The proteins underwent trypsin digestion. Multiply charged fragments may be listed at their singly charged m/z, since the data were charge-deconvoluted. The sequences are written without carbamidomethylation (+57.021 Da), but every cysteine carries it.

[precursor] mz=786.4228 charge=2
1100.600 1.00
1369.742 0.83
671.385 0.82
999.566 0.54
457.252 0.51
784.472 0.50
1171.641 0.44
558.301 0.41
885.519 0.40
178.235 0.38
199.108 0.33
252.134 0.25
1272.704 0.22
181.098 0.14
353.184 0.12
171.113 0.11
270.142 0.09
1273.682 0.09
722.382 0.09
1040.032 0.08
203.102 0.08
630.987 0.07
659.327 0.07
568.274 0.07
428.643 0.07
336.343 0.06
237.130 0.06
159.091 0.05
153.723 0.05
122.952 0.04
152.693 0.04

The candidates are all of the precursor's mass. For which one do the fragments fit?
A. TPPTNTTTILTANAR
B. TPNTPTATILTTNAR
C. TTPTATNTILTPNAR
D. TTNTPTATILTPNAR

TTPTATNTILTPNAR (C).

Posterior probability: 99%
Ions assigned: y4 457.252, y5 558.301, y6 671.385, y7 784.472, y8 885.519, y9 999.566, y10 1100.600, y11 1171.641, y12 1272.704, y13 1369.742, b2 203.102, int TP-CO 171.113, int TP-H2O 181.098, int TP 199.108